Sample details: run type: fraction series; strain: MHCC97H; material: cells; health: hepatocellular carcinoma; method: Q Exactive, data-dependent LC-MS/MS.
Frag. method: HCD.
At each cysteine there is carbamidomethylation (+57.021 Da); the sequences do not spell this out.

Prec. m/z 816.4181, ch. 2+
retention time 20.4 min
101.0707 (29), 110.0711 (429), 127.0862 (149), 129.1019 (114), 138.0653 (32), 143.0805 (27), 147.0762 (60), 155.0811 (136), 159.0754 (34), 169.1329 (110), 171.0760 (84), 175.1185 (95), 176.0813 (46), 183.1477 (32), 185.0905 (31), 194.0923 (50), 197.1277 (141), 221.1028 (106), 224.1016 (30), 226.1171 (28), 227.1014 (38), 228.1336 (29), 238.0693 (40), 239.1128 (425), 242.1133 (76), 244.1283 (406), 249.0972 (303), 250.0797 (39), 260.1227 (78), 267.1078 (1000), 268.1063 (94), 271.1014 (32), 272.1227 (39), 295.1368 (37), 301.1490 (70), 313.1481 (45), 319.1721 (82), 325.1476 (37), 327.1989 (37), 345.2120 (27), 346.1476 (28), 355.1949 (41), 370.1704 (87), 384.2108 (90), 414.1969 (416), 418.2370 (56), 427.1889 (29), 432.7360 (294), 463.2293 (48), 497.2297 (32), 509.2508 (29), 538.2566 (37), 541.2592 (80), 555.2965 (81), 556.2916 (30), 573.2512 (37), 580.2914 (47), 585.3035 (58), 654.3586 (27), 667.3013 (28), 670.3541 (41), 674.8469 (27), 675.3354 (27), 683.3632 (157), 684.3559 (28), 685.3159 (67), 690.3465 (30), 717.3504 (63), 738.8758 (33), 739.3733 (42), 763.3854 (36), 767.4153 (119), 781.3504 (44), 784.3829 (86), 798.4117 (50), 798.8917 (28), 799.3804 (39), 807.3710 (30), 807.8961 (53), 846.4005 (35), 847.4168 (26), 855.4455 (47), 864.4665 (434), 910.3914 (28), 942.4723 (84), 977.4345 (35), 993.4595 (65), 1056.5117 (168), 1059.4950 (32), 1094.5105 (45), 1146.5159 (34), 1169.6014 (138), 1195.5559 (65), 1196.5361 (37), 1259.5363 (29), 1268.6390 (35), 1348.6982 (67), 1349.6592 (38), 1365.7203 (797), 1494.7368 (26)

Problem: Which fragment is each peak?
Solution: {"175.12": "y(1) +R", "319.17": "y(3) +GS", "418.24": "y(4) +V", "555.30": "y(5) +H", "654.36": "y(6) +V", "855.45": "y(8) +SN", "942.47": "y(9) +S", "1056.51": "y(10) +N", "1169.60": "y(11) +I", "585.30": "y(11)^2+", "1365.72": "y(13) +PV", "683.36": "y(13)^2+", "267.11": "b(2) +HE", "463.23": "b(4) +PV", "690.35": "b(6) +IN", "1348.70": "y(13)-17", "674.85": "y(13)-17^2+", "738.88": "y(14)-18^2+", "739.37": "y(14)-17^2+", "249.10": "b(2)-18", "346.15": "b(3)-18", "846.40": "b(8)-18", "239.11": "a(2)", "807.90": "prec-17^2+", "169.13": "PV-28 internal", "197.13": "PV internal", "226.12": "VGS-18 internal", "227.10": "EP internal", "228.13": "IN internal", "244.13": "VGS internal", "301.15": "SNV internal", "327.20": "VIN internal", "110.07": "imm(H)"}

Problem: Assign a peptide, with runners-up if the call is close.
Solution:
#1 HEPVINSSNVHVGSR (0.99)

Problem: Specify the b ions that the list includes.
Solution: b2, b4 and b6.